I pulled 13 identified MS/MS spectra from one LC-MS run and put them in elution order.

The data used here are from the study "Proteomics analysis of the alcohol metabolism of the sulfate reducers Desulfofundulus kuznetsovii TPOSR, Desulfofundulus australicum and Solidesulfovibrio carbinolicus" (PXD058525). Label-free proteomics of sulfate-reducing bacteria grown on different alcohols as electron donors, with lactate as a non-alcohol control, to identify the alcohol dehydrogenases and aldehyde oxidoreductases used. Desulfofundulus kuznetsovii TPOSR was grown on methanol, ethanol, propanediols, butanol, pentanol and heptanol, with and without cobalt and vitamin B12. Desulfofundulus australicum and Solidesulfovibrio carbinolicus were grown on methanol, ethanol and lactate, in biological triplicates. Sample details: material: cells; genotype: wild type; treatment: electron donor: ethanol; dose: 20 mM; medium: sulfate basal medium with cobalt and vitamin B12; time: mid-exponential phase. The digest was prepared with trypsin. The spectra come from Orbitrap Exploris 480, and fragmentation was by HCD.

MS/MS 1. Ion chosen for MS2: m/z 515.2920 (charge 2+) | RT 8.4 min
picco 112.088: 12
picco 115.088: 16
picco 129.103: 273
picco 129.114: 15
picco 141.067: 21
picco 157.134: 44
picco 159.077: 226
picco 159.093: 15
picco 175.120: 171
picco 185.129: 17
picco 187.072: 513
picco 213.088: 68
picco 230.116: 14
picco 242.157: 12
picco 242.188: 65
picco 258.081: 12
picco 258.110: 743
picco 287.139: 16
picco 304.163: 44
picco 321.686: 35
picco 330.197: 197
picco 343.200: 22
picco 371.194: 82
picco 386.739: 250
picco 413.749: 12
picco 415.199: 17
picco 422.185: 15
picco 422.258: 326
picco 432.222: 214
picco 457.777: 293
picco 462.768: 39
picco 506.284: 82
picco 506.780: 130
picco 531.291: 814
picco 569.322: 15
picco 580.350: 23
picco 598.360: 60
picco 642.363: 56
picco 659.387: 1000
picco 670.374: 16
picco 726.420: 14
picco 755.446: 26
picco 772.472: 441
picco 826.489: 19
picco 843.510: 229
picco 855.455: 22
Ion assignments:
175.120 y1 +R
304.163 y2 +E
432.222 y3 +Q
531.291 y4 +V
659.387 y5 +K
330.197 y5 2+
772.472 y6 +L
386.739 y6 2+
843.510 y7 +A
422.258 y7 2+
457.777 y8 2+ +A
187.072 b2 +DA
258.110 b3 +A
371.194 b4 +L
598.360 b6 +KV
726.420 b7 +Q
855.455 b8 +E
287.139 y2-NH3
415.199 y3-NH3
642.363 y5-NH3
321.686 y5-NH3 2+
755.446 y6-NH3
826.489 y7-NH3
413.749 y7-NH3 2+
580.350 b6-H2O
159.077 a2
230.116 a3
343.200 a4
506.284 precursor-H2O 2+
506.780 precursor-NH3 2+
157.134 int(AL-CO)
185.129 int(AL)
242.188 int(LK)
112.088 imm. R-NH3
129.114 imm. R
Plausible peptides:
- DAALKVQER (99%)

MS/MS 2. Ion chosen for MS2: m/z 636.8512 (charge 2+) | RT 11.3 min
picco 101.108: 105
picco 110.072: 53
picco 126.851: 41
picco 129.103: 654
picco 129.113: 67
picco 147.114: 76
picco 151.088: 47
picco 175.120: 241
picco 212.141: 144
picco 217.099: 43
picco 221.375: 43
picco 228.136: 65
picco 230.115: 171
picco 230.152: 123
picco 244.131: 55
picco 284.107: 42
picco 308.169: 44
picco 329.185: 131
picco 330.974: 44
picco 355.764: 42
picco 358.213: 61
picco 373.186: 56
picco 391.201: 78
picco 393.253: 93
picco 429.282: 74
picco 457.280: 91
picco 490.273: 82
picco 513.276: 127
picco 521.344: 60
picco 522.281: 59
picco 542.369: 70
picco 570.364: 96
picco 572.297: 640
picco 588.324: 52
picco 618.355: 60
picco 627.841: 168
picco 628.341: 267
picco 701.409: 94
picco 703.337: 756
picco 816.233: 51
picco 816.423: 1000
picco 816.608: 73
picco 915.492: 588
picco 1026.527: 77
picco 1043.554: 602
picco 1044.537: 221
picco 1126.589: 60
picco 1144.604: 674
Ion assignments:
175.120 y1 +R
572.297 y4 +PYH
703.337 y5 +M
816.423 y6 +I
915.492 y7 +V
1043.554 y8 +Q
522.281 y8 2+
1144.604 y9 +T
230.152 b2 +KT
358.213 b3 +Q
457.280 b4 +V
570.364 b5 +I
701.409 b6 +M
1026.527 y8-NH3
1126.589 y9-H2O
212.141 b2-H2O
101.108 a1
429.282 a4
542.369 a5
627.841 precursor-H2O 2+
628.341 precursor-NH3 2+
228.136 int(QV)
230.115 int(TQ)
329.185 int(TQV)
110.072 imm. H
129.113 imm. R
Plausible peptides:
- KTQVIMPYHR (99%)

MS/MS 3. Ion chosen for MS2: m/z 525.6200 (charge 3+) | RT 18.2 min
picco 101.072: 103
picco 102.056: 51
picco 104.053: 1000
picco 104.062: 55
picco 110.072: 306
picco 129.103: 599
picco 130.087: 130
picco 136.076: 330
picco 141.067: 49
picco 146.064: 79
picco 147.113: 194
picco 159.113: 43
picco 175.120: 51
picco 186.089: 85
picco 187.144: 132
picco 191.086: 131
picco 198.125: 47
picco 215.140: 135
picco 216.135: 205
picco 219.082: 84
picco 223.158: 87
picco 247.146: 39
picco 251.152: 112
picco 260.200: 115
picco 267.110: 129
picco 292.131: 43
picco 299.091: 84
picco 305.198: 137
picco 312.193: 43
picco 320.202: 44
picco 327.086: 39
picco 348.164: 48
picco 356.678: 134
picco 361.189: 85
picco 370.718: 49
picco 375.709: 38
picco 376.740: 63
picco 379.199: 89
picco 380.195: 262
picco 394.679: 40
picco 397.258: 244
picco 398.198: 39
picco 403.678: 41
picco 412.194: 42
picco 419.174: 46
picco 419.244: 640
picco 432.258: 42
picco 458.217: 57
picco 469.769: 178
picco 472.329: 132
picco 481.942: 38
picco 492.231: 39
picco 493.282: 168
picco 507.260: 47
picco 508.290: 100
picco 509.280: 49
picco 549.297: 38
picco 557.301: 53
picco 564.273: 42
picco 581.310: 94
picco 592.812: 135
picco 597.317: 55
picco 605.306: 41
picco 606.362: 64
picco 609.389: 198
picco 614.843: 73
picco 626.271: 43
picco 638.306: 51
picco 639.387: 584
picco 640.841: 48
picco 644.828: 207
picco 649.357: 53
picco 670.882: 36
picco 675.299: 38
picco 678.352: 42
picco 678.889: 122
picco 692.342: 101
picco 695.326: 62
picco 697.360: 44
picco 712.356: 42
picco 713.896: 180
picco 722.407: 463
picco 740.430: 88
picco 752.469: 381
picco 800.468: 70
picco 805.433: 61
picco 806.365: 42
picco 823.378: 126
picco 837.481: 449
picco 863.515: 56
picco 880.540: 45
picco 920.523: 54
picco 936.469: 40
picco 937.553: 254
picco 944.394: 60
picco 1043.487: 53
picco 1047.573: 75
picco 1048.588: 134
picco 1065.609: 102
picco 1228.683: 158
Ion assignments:
147.113 y1 +K
260.200 y2 +I
397.258 y3 +H
639.387 y5 +LE
320.202 y5 2+
752.469 y6 +L
376.740 y6 2+
880.540 y7 +Q
937.553 y8 +G
1065.609 y9 +Q
1228.683 y10 +Y
614.843 y10 2+
678.889 y11 2+ +K
722.407 y12 2+ +S
481.942 y12 3+
219.082 b2 +MS
638.306 b5 +KYQ
695.326 b6 +G
348.164 b6 2+
823.378 b7 +Q
412.194 b7 2+
936.469 b8 +L
129.103 y1-H2O
130.087 y1-NH3
508.290 y4-H2O
509.280 y4-NH3
863.515 y7-NH3
432.258 y7-NH3 2+
920.523 y8-NH3
1048.588 y9-NH3
713.896 y12-NH3 2+
492.231 b4-H2O
806.365 b7-NH3
403.678 b7-NH3 2+
191.086 a2
186.089 int(QG)
198.125 int(SK-H2O)
216.135 int(SK)
223.158 int(HI-CO)
251.152 int(HI)
267.110 int(EH)
292.131 int(YQ)
361.189 int(SKY-H2O)
379.199 int(SKY)
380.195 int(LEH)
493.282 int(LLEH)
507.260 int(SKYQ)
101.072 imm. Q
102.056 imm. E
104.053 imm. M
110.072 imm. H
136.076 imm. Y
Plausible peptides:
- MSKYQGQLLEHIK (99%)
Likely interfering peptide: ITPMHAILR (2+, m/z 526.31): y1 175.120, b2 215.140, b3 312.193, y4 472.329, y5 609.389, y6 740.430, y7 837.481

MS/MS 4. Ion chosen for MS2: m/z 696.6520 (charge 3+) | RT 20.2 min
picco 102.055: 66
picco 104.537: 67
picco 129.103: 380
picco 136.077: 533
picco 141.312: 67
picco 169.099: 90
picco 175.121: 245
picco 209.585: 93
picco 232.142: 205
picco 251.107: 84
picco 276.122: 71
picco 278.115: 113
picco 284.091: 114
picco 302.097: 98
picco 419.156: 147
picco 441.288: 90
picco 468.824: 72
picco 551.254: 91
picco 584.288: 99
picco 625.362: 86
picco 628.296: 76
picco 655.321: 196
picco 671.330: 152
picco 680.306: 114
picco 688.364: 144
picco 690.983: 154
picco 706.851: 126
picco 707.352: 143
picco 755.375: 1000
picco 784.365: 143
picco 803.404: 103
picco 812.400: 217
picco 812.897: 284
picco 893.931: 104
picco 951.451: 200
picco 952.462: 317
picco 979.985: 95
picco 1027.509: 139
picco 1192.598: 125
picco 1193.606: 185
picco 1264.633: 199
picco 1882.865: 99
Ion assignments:
175.121 y1 +R
584.288 y4 +FFD
655.321 y5 +A
784.365 y6 +E
671.330 y11 2+
706.851 y12 2+ +A
755.375 y13 2+ +P
812.400 y14 2+ +N
893.931 y15 2+ +Y
951.451 y16 2+ +D
302.097 b3 +EGD
284.091 b3-H2O
102.055 a1
690.983 precursor-NH3 3+
169.099 int(PA)
278.115 int(YN)
136.077 imm. Y
707.352 y12 2+ iso1
812.897 y14 2+ iso1
Plausible peptides:
- EGDYNPAADKDKEAFFDR (99%)

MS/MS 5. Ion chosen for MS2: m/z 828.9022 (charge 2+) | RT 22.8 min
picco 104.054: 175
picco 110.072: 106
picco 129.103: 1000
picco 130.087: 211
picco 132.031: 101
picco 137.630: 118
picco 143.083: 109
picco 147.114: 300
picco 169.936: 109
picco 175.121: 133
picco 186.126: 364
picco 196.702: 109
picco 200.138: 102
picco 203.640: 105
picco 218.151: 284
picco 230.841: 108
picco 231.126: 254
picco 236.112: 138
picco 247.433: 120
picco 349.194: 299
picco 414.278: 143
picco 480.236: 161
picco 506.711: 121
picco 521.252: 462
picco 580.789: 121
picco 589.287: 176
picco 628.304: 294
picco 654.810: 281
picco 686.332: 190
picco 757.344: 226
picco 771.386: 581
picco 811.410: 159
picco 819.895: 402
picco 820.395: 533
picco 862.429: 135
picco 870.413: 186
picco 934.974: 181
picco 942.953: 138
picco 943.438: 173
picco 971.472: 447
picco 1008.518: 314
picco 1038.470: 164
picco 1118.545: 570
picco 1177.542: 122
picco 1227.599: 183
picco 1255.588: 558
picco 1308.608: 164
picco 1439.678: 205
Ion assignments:
147.114 y1 +K
218.151 y2 +A
349.194 y3 +M
480.236 y4 +M
757.344 y6 +NY
870.413 y7 +I
971.472 y8 +T
1118.545 y9 +F
1255.588 y10 +H
628.304 y10 2+
771.386 y13 2+ +TGK
686.332 b6
589.287 b10 2+
1308.608 b11 +M
654.810 b11 2+
1439.678 b12 +M
129.103 y1-H2O
130.087 y1-NH3
521.252 b5-H2O
819.895 precursor-H2O 2+
820.395 precursor-NH3 2+
186.126 int(GK)
104.054 imm. M
110.072 imm. H
Plausible peptides:
- DTGKHFTINYMMAK (99%)

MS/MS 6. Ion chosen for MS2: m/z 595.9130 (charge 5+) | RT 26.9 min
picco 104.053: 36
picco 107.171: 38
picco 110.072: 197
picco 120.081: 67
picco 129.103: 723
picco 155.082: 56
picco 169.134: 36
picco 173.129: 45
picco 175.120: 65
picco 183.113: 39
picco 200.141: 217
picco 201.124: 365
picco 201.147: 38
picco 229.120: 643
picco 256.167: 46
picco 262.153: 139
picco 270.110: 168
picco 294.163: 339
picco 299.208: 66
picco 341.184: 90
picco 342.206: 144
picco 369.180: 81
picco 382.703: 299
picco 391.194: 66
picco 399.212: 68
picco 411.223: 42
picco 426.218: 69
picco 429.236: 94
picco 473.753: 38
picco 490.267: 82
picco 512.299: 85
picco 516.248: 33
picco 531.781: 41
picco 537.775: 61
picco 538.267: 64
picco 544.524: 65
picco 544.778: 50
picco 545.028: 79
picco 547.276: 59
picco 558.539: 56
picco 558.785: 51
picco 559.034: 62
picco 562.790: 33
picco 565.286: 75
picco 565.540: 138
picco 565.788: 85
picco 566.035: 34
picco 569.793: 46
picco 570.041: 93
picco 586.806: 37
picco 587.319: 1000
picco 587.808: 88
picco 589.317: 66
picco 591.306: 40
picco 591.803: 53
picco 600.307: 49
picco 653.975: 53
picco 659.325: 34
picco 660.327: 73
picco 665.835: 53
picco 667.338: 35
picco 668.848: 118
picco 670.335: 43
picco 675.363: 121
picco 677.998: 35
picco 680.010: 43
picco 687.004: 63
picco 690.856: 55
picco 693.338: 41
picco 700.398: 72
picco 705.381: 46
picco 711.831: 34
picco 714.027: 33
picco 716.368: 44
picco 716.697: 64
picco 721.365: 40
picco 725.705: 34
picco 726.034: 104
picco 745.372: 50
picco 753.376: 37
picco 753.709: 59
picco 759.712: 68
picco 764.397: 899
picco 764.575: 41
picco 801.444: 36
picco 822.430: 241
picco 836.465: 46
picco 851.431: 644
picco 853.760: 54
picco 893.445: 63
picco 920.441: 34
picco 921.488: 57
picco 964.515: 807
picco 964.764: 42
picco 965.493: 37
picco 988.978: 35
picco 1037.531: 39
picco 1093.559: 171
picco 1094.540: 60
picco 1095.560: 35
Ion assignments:
175.120 y1 +R
262.153 y2 +S
391.194 y3 +E
490.267 y4 +V
587.319 y5 +P
294.163 y5 2+
700.398 y6 +L
801.444 y7 +T
600.307 y11 2+
668.848 y12 2+ +H
714.027 y19 3+
759.712 y20 3+ +H
200.141 b2 +AK
299.208 b3 +V
836.465 b8
531.781 b10 2+ +PE
705.381 b13 2+ +TVF
680.010 b19 3+
725.705 b20 3+ +H
921.488 y8-NH3
562.790 y10-H2O 2+
591.306 y11-H2O 2+
591.803 y11-NH3 2+
660.327 y12-NH3 2+
183.113 b2-NH3
104.053 imm. M
110.072 imm. H
120.081 imm. F
Plausible peptides:
- AKVTEGIHPETVFMVHGFGHTLPVESR (99%)
Likely interfering peptide: QM(ox)SLLLRRPPGREAYPGDVFYLHSR (5+, m/z 595.72): y3 399.212, y4 512.299, y5 675.363, y6 822.430

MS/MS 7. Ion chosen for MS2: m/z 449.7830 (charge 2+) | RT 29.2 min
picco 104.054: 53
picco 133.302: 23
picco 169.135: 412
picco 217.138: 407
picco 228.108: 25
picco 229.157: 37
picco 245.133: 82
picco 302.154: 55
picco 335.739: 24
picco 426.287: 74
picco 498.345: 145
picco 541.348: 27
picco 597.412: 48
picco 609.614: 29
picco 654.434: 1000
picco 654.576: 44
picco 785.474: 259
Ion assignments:
597.412 y5
654.434 y6 +G
245.133 b2 +ML
302.154 b3 +G
217.138 a2
104.054 imm. M
Plausible peptides:
- MLGLLPVR (85%)

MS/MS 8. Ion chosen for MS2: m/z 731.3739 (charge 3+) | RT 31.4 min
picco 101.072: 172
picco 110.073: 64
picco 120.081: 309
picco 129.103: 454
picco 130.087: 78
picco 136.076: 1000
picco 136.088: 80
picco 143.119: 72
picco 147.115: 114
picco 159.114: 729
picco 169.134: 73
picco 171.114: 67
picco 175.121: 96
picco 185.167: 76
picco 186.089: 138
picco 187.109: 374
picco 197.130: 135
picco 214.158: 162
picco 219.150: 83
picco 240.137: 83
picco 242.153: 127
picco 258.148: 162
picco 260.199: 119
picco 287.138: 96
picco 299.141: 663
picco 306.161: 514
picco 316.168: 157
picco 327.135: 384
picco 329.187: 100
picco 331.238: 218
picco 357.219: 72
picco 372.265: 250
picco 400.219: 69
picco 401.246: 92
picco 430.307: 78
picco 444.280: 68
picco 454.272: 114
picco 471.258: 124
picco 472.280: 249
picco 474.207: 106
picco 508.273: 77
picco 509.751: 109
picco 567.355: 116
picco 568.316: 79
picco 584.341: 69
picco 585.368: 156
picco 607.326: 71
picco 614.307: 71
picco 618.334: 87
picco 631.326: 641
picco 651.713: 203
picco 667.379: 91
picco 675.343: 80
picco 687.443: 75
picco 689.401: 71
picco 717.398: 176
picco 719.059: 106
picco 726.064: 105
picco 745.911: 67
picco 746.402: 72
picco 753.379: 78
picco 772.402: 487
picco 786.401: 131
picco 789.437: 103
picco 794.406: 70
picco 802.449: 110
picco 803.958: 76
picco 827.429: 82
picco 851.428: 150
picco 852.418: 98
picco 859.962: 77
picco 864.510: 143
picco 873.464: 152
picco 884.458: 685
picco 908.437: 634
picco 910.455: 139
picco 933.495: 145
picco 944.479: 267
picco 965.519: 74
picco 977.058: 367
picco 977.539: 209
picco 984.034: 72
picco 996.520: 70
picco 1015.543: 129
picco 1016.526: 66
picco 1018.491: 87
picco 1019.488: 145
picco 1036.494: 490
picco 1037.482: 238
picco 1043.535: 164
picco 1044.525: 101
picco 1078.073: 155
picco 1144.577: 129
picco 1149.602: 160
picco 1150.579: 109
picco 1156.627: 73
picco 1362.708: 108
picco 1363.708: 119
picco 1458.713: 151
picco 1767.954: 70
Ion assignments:
175.121 y1 +R
306.161 y2 +M
631.326 y5 +PLD
316.168 y5 2+
794.406 y6 +Y
908.437 y8 +GG
1036.494 y9 +Q
1149.602 y10 +I
1362.708 y12 +NV
745.911 y13 2+ +K
859.962 y15 2+ +VE
933.495 y16 2+ +F
327.135 b2 +YY
474.207 b3 +F
944.479 b7
1043.535 b8 +V
1156.627 b9 +I
614.307 y5-NH3
1018.491 y9-H2O
1019.488 y9-NH3
509.751 y9-H2O 2+
851.428 y15-NH3 2+
772.402 b13-H2O 2+
299.141 a2
357.219 int(VEK)
471.258 int(VEKN)
101.072 imm. Q
120.081 imm. F
136.076 imm. Y
1363.708 y12 iso1
Plausible peptides:
- YYFVEKNVIQGGYPLDMR (99%)

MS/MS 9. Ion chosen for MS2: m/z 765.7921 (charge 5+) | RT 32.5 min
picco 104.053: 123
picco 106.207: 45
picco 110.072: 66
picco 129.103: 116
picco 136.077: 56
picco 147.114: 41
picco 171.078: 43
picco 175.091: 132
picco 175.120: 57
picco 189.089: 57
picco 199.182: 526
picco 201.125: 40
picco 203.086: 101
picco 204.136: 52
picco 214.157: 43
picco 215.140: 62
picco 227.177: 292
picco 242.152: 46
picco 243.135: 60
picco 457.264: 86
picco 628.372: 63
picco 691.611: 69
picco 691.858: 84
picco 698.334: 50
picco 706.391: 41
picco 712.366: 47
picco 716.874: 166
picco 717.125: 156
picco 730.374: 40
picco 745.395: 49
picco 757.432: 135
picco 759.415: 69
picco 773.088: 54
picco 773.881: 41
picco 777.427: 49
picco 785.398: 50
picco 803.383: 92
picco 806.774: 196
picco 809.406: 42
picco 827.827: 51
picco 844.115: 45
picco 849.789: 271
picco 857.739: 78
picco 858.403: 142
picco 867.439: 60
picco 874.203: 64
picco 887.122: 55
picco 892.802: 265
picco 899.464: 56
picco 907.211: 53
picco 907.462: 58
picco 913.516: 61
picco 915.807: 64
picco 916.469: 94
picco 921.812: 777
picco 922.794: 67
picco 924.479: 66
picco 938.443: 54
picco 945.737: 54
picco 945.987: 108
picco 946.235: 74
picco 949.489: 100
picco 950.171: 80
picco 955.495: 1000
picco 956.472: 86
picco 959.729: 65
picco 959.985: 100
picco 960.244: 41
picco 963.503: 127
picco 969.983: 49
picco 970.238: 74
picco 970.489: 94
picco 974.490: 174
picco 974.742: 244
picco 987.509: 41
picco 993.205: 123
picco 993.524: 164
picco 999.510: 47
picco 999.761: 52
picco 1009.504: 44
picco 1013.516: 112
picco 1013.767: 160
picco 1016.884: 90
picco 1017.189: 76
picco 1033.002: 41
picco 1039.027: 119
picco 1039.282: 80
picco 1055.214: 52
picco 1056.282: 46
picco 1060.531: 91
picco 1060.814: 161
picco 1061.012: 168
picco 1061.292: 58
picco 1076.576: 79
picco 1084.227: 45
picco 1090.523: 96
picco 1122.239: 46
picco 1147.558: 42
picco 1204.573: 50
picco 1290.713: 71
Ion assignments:
147.114 y1 +K
204.136 y2 +G
913.516 y9
457.264 y9 2+
785.398 y14 2+
1033.002 y19 2+
1090.523 y20 2+ +D
1204.573 y22 2+ +DI
803.383 y22 3+
857.739 y23 3+ +Y
203.086 b2 +MA
924.479 b18 2+
129.103 y1-H2O
175.091 a2
104.053 imm. M
110.072 imm. H
136.077 imm. Y
Plausible peptides:
- MAADGKIKVVGALYDIDSGDVHWFGEHPSNANLIGK (90%)

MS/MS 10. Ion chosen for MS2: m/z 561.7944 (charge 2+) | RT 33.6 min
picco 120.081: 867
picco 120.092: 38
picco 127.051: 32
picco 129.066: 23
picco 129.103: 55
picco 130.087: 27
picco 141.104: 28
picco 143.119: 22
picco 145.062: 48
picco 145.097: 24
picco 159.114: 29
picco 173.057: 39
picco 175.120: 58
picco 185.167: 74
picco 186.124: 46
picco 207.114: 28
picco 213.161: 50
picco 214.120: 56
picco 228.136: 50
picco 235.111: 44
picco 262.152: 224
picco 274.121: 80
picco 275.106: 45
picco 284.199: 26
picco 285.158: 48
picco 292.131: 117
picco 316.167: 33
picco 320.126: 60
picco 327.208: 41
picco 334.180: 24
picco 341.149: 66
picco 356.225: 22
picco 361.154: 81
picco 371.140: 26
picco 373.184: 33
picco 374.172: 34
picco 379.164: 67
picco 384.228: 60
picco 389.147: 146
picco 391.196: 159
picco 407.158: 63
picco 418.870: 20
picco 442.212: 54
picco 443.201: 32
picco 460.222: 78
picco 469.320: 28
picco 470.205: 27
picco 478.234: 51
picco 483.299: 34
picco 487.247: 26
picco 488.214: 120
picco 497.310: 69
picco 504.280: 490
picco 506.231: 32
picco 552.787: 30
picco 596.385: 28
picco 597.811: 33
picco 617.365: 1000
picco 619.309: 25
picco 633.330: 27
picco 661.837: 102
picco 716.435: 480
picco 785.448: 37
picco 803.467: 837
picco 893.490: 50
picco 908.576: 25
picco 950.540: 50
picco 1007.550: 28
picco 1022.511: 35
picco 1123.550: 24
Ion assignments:
175.120 y1 +R
716.435 y6
803.467 y7 +S
950.540 y8 +F
1007.550 y9 +G
504.280 y9 2+
173.057 b2 +DG
320.126 b3 +F
407.158 b4 +S
785.448 y7-H2O
389.147 b4-H2O
145.062 a2
292.131 a3
379.164 a4
552.787 precursor-H2O 2+
207.114 int(FS-CO)
235.111 int(FS)
120.081 imm. F
Plausible peptides:
- DGFSRASARR (90%)

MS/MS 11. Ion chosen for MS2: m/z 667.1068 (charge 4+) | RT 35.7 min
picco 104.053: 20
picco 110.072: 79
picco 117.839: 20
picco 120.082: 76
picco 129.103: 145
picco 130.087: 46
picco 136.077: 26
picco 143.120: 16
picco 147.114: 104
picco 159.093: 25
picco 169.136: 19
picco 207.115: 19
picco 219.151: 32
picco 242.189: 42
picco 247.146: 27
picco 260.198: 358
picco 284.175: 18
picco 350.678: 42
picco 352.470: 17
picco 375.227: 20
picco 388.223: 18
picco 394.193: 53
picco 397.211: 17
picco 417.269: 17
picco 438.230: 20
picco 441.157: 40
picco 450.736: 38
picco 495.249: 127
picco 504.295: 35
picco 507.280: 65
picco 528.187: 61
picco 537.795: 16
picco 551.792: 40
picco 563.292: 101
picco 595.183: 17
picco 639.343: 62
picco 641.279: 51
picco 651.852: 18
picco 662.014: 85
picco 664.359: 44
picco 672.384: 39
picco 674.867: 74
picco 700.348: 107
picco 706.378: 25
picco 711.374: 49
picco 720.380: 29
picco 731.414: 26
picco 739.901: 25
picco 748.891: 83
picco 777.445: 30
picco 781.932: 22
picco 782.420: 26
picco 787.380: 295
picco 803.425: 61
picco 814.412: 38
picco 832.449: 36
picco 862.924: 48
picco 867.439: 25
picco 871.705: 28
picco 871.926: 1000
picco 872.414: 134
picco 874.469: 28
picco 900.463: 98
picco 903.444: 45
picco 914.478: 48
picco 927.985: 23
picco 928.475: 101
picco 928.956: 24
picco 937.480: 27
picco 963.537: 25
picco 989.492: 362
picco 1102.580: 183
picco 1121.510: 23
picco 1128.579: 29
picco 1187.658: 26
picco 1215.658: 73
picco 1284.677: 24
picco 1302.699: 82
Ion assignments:
147.114 y1 +K
284.175 y2 +H
664.359 y6
777.445 y7 +L
639.343 y12 2+
674.867 y13 2+ +A
731.414 y14 2+ +L
781.932 y15 2+ +T
832.449 y16 2+ +T
247.146 b2 +FV
903.444 b8
129.103 y1-H2O
130.087 y1-NH3
219.151 a2
110.072 imm. H
120.082 imm. F
136.077 imm. Y
159.093 imm. W
Plausible peptides:
- FVADHYGLVTTLASGGLWLSHGVHK (90%)

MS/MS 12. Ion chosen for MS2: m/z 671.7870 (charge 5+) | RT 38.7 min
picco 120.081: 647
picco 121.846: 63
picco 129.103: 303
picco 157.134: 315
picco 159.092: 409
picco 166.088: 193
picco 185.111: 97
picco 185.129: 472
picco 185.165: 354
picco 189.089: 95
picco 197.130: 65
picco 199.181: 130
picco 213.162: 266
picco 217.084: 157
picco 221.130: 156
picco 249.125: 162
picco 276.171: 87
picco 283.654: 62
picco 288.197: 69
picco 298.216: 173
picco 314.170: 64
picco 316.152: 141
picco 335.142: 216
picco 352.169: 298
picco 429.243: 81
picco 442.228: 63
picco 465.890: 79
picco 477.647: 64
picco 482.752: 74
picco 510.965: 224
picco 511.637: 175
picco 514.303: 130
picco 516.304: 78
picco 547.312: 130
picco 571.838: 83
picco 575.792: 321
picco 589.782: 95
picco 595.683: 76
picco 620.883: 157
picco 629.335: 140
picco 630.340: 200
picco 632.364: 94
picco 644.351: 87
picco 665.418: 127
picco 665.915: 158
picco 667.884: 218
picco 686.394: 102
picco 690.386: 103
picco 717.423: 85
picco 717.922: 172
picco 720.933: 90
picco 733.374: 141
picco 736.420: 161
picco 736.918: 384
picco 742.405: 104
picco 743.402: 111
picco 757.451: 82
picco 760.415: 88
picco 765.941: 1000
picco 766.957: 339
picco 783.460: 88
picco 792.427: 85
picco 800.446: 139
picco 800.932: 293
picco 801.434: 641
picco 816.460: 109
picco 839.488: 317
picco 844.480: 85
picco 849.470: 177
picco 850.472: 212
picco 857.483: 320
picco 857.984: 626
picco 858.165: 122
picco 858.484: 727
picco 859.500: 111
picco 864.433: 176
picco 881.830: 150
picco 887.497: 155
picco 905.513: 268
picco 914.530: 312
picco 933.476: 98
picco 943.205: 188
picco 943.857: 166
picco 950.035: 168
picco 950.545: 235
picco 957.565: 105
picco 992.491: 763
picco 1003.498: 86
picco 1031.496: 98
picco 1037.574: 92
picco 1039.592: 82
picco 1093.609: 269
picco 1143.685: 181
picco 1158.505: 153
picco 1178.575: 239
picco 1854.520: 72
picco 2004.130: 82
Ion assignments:
1093.609 y9
547.312 y9 2+
632.364 y11 2+ +AV
667.884 y12 2+ +A
717.423 y13 2+ +V
765.941 y14 2+ +P
510.965 y14 3+
858.165 y23 3+
881.830 y24 3+ +A
905.513 y25 3+ +A
943.205 y26 3+ +L
213.162 b2 +VL
783.460 b8
839.488 b16 2+
800.446 b23 3+
887.497 y16-NH3 2+
2004.130 b19-NH3
1037.574 b20-H2O 2+
185.165 a2
316.152 int(SEV)
120.081 imm. F
Plausible peptides:
- VLSEVLAAVRPVDQSLFPVAAVHLDNLTKPR (90%)

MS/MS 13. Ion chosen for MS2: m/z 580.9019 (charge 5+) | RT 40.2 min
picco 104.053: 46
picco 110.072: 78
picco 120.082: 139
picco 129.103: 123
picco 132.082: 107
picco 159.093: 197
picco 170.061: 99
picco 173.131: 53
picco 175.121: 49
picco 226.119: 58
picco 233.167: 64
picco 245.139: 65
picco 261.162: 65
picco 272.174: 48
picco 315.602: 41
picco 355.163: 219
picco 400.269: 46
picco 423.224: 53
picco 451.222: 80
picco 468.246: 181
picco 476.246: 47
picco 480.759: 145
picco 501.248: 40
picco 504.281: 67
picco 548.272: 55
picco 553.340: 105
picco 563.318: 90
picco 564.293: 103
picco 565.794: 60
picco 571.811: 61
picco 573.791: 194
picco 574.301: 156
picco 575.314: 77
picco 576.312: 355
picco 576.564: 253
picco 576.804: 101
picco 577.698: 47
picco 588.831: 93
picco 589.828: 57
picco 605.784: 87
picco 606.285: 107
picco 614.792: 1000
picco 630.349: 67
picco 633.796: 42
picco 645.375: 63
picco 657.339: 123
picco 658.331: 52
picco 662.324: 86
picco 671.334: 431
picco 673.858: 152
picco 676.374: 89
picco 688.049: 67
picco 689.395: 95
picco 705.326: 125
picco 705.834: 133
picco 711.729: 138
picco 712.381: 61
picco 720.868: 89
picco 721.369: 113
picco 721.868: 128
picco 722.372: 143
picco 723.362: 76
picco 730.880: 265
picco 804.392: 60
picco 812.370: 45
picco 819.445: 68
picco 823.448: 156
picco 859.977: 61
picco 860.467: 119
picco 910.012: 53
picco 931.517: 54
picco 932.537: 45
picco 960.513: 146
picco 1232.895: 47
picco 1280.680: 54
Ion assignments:
175.121 y1 +R
272.174 y2 +P
400.269 y3 +K
676.374 y5 +FE
823.448 y6 +F
960.513 y7 +H
480.759 y7 2+
573.791 y8 2+ +W
630.349 y9 2+ +L
673.858 y10 2+ +S
730.880 y11 2+ +N
614.792 b10 2+
671.334 b11 2+ +L
720.868 b12 2+ +V
721.868 y11-H2O 2+
722.372 y11-NH3 2+
423.224 b7-H2O 2+
548.272 b9-H2O 2+
605.784 b10-H2O 2+
606.285 b10-NH3 2+
662.324 b11-H2O 2+
501.248 int(IHSY)
110.072 imm. H
120.082 imm. F
159.093 imm. W
721.369 b12 2+ iso1
Plausible peptides:
- QVRDNIHSYDLVNSLWHFFEKPR (99%)